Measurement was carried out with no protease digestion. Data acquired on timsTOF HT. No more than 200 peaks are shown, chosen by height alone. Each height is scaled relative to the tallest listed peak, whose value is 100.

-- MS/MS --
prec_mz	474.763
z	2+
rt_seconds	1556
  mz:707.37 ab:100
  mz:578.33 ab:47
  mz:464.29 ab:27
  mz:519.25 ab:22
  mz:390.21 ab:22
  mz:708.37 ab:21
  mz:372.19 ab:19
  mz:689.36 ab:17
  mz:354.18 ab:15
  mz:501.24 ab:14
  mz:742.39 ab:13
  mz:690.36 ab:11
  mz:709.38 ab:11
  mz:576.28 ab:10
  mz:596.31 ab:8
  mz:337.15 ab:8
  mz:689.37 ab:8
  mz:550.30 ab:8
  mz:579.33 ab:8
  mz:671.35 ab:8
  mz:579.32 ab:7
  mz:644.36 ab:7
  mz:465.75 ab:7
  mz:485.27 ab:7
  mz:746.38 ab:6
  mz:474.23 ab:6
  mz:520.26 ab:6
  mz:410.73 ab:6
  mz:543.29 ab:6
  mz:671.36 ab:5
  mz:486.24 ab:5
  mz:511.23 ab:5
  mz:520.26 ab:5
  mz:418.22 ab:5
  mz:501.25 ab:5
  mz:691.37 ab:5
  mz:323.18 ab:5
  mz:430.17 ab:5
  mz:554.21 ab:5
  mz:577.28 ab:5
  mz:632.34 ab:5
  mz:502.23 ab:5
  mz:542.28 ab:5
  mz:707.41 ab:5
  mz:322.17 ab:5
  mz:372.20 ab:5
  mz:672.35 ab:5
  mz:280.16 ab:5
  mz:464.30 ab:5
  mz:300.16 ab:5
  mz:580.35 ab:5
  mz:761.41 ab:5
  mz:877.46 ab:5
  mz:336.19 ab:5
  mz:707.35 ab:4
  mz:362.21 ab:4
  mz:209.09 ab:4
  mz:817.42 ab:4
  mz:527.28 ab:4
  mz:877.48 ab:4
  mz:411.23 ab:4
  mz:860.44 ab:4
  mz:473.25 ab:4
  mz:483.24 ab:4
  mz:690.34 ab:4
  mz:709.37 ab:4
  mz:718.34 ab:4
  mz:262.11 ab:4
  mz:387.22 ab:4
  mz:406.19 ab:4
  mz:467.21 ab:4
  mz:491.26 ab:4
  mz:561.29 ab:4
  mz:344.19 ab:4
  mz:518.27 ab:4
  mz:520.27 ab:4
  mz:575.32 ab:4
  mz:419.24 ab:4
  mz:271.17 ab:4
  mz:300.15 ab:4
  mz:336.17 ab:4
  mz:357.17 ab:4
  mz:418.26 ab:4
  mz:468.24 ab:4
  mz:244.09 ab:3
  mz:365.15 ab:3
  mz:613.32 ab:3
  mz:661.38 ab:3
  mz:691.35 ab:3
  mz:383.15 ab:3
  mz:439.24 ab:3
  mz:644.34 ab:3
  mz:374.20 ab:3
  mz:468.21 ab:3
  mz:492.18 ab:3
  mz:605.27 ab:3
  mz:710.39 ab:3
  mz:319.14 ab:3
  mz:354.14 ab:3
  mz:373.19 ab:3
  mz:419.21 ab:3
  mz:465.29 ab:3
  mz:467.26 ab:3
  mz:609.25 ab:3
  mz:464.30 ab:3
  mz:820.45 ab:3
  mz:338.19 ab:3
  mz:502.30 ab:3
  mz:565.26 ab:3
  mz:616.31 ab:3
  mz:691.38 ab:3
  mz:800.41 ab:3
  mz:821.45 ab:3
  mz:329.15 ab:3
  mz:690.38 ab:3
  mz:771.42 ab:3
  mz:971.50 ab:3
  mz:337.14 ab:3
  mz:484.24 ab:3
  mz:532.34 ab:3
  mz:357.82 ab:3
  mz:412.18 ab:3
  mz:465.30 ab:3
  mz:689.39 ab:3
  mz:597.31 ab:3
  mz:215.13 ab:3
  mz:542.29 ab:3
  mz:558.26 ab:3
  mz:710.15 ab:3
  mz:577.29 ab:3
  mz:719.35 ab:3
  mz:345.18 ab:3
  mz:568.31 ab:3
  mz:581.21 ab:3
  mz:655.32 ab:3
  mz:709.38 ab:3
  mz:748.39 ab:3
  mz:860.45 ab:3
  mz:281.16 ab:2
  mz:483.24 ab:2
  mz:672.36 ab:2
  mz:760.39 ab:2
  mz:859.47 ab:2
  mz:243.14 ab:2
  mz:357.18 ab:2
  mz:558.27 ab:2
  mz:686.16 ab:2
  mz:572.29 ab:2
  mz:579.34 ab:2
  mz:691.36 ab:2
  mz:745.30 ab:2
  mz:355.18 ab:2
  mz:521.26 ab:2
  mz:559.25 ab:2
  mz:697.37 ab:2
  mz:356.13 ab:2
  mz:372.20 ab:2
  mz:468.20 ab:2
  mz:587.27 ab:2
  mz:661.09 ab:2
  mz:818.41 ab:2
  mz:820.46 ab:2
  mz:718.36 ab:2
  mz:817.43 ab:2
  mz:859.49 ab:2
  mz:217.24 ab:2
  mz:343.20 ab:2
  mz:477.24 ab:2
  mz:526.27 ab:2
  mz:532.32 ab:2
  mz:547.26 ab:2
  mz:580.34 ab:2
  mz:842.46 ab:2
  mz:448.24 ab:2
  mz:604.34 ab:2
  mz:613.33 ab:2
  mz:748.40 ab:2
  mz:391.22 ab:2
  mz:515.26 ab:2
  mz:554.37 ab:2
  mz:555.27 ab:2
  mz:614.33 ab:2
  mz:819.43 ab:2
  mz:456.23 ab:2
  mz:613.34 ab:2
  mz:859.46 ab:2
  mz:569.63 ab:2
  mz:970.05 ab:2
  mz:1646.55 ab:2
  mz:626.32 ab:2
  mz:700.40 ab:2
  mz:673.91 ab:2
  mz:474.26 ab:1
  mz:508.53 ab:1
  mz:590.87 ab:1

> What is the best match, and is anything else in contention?
AGIENKFGL - confident, 99%

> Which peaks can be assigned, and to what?
244.09 (internal EN); 300.15 (internal GIE); 336.19 (y(3)+); 345.18 (y(6)-H2O++); 357.17 (internal IEN); 372.19 (b(7)-NH3++); 390.21 (internal NKF); 391.22 (internal NKF M+1); 410.73 (y(7)++); 411.23 (y(7)++ M+1); 439.24 (y(8)++); 464.29 (y(4)+); 465.29 (y(4)+ M+1); 465.75 (p-H2O++); 468.20 (b(5)-NH3+); 485.27 (internal IENK); 519.25 (internal ENKF); 520.26 (internal ENKF M+1); 521.26 (internal ENKF M+2); 561.29 (y(5)-NH3+); 578.33 (y(5)+); 579.34 (y(5)+ M+1); 596.31 (b(6)-NH3+); 597.31 (b(6)-NH3+ M+1); 613.32 (b(6)+); 614.33 (b(6)+ M+1); 689.36 (y(6)-H2O+); 690.34 (y(6)-NH3+); 691.35 (y(6)-NH3+ M+1); 707.37 (y(6)+); 708.37 (y(6)+ M+1); 709.38 (y(6)+ M+2); 709.38 (y(6)+ M+2); 742.39 (b(7)-H2O+); 760.39 (b(7)+); 800.41 (b(8)-NH3+); 817.42 (b(8)+); 820.45 (y(7)+); 821.45 (y(7)+ M+1); 859.46 (y(8)-H2O+); 860.44 (y(8)-NH3+); 877.48 (y(8)+)

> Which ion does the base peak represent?
You are looking at y(6)+ at m/z 707.37, which corresponds to the last 6 residues (ENKFGL), charge 1+.

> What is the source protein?
Electrogenic aspartate/glutamate antiporter SLC25A12, mitochondrial (Slc25a12, Q8BH59), residues 647 to 655 (shared; other genes: 1).

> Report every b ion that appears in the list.
b6, b7 and b8.

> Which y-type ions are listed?
y3, y4, y5, y6, y7 and y8.